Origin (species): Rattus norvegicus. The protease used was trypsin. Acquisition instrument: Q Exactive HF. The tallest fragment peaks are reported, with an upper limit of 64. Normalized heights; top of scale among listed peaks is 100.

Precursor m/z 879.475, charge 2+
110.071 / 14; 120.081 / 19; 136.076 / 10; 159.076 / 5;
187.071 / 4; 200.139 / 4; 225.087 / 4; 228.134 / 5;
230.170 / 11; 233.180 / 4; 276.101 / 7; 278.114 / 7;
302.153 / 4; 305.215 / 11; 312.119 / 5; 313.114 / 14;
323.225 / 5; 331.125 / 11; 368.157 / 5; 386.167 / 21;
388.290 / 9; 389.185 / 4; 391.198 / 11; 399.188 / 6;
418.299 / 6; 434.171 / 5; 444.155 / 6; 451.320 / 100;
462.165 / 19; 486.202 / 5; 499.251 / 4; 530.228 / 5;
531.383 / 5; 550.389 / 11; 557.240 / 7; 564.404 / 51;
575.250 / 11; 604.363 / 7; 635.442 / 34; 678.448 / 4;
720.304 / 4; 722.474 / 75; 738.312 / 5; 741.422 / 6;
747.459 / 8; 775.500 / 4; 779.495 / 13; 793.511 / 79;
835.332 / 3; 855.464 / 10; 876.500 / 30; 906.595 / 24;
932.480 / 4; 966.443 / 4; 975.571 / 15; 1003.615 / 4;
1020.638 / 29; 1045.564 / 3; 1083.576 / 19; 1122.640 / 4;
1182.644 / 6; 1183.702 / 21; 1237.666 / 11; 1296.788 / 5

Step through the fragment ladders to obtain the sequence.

The 2+ precursor at m/z 879.475 corresponds to a neutral mass of 1756.935 Da.

The y-ion series, read from the C-terminus, with a start of 19.018 (water plus a proton):
y1 451.320: +432.302 = K(+304.21)
y2 564.404: +113.084 = L/I
y3 635.442: +71.038 = A
y4 722.474: +87.032 = S
y5 793.511: +71.037 = A
y6 906.595: +113.084 = L/I
y7 1020.638: +114.043 = N
y8 1183.702: +163.064 = Y
y9 1296.788: +113.086 = L/I
Mass difference, last y ion to MH+: 461.15 = a stretch of undetermined residues

Reading the b ions from the N-terminus, with a proton (1.007) as the start:
b? 187.071: +186.064 = a mass that would fit W, or A + D, or E + G
b? 331.125: +144.054 = a mass that would fit G + S
b? 462.165: +131.040 = M
b? 575.250: +113.085 = L/I
b? 738.312: +163.062 = Y

Together the steps give [186.064 Da][144.054 Da]MLYNLASALK(+304.21), with each open stretch written as its mass. Mass does not tell L from I, so L stands for either.

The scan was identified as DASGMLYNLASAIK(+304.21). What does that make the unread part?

DA weighs 186.064, for the gap of 186.064.
SG weighs 144.053, for the gap of 144.054.
Total: 1756.935 Da calculated, 1756.935 Da from the precursor.

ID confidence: 99%
Fragment assignments: 451.320: y1 | 793.511: y5 | 722.474: y4 | 564.404: y2 | 635.442: y3 | 1020.638: y7 | 906.595: y6 | 1183.702: y8 | 462.165: b5 | 313.114: b4-H2O | 305.215: whole tag | 331.125: b4 | 575.250: b6 | 391.198: int LYN | 136.076: immonium Y | 557.240: b6-H2O | 276.101: int SGM | 278.114: int YN | 444.155: b5-H2O | 738.312: b7 | 228.134: int NL | 1296.788: y9 | 159.076: a2 | 434.171: a5 | 775.500: y5-H2O | 187.071: b2 | 720.304: b7-H2O | 1003.615: y7-NH3 | 389.185: int SGML | 302.153: int GML | 200.139: int NL-CO | 835.332: b8-NH3